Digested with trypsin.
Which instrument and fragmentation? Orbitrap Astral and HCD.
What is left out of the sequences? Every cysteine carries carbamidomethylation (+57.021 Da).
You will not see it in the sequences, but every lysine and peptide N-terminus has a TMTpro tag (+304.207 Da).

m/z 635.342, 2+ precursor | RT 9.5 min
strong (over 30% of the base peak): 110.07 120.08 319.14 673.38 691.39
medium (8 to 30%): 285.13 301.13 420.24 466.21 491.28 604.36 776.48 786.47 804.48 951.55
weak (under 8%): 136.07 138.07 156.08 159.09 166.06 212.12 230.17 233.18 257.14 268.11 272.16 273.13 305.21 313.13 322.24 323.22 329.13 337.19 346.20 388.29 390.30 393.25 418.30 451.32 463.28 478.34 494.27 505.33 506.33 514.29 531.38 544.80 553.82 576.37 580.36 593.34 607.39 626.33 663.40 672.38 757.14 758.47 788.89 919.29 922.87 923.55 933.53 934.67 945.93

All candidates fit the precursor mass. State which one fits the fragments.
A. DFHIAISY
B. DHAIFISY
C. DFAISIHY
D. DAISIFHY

D
Number of matched b and y ions: 2 for A, 2 for B, 4 for C and 9 for D.

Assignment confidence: secure
Peak labels:
110.07  imm. H
120.08  imm. F
136.07  imm. Y
257.14  int. FH-CO
272.16  int. AIS
285.13  int. FH
301.13  y2-H2O
305.21  whole tag
319.14  y2
420.24  b1
463.28  a2
466.21  y3
491.28  b2
544.80  b7++
576.37  a3
604.36  b3
626.33  p-H2O++
663.40  a4
673.38  b4-H2O
691.39  b4
776.48  a5
786.47  b5-H2O
804.48  b5
923.55  a6
933.53  b6-H2O
951.55  b6